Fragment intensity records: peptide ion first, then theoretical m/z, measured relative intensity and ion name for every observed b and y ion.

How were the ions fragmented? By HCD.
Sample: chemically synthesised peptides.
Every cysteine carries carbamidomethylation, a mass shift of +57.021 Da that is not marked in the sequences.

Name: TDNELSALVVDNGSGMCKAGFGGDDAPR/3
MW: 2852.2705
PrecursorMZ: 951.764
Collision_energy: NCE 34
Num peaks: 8
175.1190 273 y1
272.1717 999 y2
343.2088 503 y3
458.2358 295 y4
573.2627 62 y5
630.2842 417 y6
1090.5276 45 y11
1525.6522 62 y15

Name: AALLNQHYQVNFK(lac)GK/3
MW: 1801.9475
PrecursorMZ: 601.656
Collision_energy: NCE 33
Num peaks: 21
143.0815 444 b2
147.1128 132 y1
204.1343 482 y2
256.1656 501 b3
333.1845 284 y5++
404.2504 453 y3
551.3188 288 y4
596.8091 511 y9++
660.8384 66 y10++
665.3617 466 y5
717.8599 774 y11++
748.4100 58 b7
764.4301 312 y6
774.4019 999 y12++
800.4175 47 b13++
830.9439 385 y13++
866.4625 75 y14++
892.4887 371 y7
1039.5320 71 b9
1055.5520 657 y8
1192.6110 387 y9

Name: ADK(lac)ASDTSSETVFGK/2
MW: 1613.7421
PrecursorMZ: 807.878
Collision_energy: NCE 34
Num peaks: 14
147.1128 472 y1
187.0713 115 b2
204.1343 328 y2
351.2027 483 y3
387.1874 999 b3
450.2711 161 y4
458.2245 210 b4
583.2464 117 b11++
680.3614 102 y6
854.4254 137 y8
955.4731 169 y9
1070.5000 137 y10
1157.5321 521 y11
1228.5692 399 y12

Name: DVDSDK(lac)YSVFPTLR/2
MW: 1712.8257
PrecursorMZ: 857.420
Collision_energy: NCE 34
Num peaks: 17
175.1190 593 y1
215.1026 369 b2
288.2030 93 y2
330.1296 204 b3
389.2507 81 y3
417.1616 77 b4
486.3035 999 y4
532.1885 58 b5
633.3719 759 y5
732.3046 74 b6
732.4403 199 y6
819.4723 860 y7
982.5356 640 y8
1182.6517 130 y9
1297.6787 77 y10
1384.7107 46 y11
1499.7377 36 y12

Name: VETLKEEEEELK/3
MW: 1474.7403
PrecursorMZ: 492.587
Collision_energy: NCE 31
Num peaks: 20
147.1128 867 y1
229.1183 810 b2
260.1969 700 y2
324.1660 23 y5++
330.1660 91 b3
389.2395 80 y3
517.2560 772 y8++
518.2820 147 y4
573.7981 204 y9++
624.3219 999 y10++
647.3246 159 y5
665.3246 8 b11++
688.8432 717 y11++
700.3876 10 b6
776.3672 303 y6
905.4099 607 y7
958.4728 22 b8
1033.5048 514 y8
1146.5889 59 y9
1216.5580 2 b10

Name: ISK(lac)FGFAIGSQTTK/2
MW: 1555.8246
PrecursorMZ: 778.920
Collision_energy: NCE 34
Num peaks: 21
147.1128 99 y1
201.1234 87 b2
248.1605 84 y2
349.2082 162 y3
401.2395 170 b3
403.2243 76 y8++
477.2667 98 y4
548.3079 17 b4
564.2988 158 y5
621.3203 806 y6
678.8615 19 y12++
734.4043 448 y7
752.3978 16 b6
805.4414 543 y8
823.4349 28 b7
936.5189 18 b8
952.5098 449 y9
1009.5313 999 y10
1156.5997 856 y11
1356.7158 78 y12
1443.7478 71 y13

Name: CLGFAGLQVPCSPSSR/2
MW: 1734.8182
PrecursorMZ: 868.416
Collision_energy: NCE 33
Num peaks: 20
175.1190 92 y1
262.1510 29 y2
274.1220 145 b2
331.1435 258 b3
446.2358 147 y4
478.2119 46 b4
533.2678 34 y5
549.2490 18 b5
606.2704 41 b6
693.2985 27 y6
719.3545 22 b7
790.3512 999 y7
847.4131 25 b8
889.4196 236 y8
1017.4782 271 y9
1130.5623 113 y10
1187.5837 418 y11
1258.6208 371 y12
1405.6892 63 y13
1462.7107 199 y14